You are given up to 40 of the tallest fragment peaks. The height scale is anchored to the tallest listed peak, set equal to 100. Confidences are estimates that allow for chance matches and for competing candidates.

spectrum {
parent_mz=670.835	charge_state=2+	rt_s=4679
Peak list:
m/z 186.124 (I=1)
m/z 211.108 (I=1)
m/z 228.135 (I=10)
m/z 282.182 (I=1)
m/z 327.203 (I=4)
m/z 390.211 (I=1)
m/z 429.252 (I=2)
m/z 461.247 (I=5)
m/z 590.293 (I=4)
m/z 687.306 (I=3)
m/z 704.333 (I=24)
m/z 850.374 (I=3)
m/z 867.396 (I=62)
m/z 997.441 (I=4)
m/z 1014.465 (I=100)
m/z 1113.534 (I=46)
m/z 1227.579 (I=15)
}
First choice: INVFYNEATGGR - confident, 99%
Modifications: none; Chemical formula: C59H89N17O19; Calculated monoisotopic mass: 1339.6521 Da; Explained intensity: 99%; Bond coverage: 8 of 11; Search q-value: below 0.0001
What each peak is: 390.211 (y4), 461.247 (y5), 590.293 (y6), 704.333 (y7), 867.396 (y8), 1014.465 (y9), 1113.534 (y10), 1227.579 (y11), 228.135 (b2), 327.203 (b3), 687.306 (y7-NH3), 850.374 (y8-NH3), 997.441 (y9-NH3), 211.108 (b2-NH3)

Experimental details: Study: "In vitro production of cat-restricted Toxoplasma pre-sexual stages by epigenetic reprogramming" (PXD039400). Species listed for the study: Homo sapiens and Toxoplasma gondii RH. Conditions of this sample: strain: RH AP2XII-1 mAID / AP2XI-2 mAID; material: infected human foreskin fibroblast cells; genotype: AP2XII-1 and AP2XI-2 conditional double knockdown (auxin-inducible degron); treatment: indole-3-acetic acid (AP2 depletion); time: 48 h; medium: DMEM with 10% fetal bovine serum. Cleaved with trypsin. The instrument in this experiment was Q Exactive HF.